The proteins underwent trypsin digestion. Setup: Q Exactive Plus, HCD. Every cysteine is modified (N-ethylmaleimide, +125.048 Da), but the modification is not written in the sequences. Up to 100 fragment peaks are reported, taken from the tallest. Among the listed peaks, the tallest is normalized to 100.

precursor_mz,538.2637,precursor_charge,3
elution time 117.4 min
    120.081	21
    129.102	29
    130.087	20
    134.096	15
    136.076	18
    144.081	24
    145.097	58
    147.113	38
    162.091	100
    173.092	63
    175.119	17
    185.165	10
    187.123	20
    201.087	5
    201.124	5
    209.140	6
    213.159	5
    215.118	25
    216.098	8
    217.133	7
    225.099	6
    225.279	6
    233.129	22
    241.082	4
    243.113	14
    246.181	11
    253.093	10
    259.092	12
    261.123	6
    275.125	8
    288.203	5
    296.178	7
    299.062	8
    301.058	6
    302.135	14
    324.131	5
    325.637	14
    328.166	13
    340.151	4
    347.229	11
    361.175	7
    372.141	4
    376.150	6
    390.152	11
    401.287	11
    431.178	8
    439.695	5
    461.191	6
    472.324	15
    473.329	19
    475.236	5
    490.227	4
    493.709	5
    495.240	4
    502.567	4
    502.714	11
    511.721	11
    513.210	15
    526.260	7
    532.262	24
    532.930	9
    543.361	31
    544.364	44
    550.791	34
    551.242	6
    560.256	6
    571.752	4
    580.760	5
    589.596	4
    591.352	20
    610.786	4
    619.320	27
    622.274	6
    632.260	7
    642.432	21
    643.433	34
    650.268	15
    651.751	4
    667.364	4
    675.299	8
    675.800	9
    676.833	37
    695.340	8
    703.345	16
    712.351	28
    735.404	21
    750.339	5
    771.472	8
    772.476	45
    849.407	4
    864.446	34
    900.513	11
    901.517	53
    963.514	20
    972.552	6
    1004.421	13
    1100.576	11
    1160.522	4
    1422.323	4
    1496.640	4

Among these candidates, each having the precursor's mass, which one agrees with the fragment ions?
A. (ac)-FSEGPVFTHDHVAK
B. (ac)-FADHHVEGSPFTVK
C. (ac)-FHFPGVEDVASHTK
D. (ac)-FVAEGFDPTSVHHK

Answer: B, (ac)-FADHHVEGSPFTVK.

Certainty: 85%
What each peak is: a1 (162.091), y1 (147.113), y12²⁺ (676.833), y8 (864.446), y10²⁺ (550.791), y1-H2O (129.102), y13²⁺ (712.351), y11²⁺ (619.320), p-H2O³⁺ (532.262), a2 (233.129), y7 (735.404), imm. F (120.081), y1-NH3 (130.087), y9 (963.514), y5 (591.352), y13-H2O²⁺ (703.345), b5 (650.268), b4 (513.210), b5²⁺ (325.637), b2-H2O (243.113), b9-H2O (1004.421), y10 (1100.576), y3 (347.229), internal DHH (390.152), y2 (246.181), b9²⁺ (511.721), b9-H2O²⁺ (502.714), internal DH (253.093), b12-H2O²⁺ 13C (675.800), b12-H2O²⁺ (675.299), internal HH (275.125), y5²⁺ (296.178), b5-H2O (632.260), b10-H2O²⁺ (551.242), a5 (622.274), b2 (261.123), b3 (376.150), internal ADHH (461.191), internal DH-CO (225.099), y13³⁺ (475.236), internal TV (201.124), internal ADH (324.131), b7²⁺ (439.695)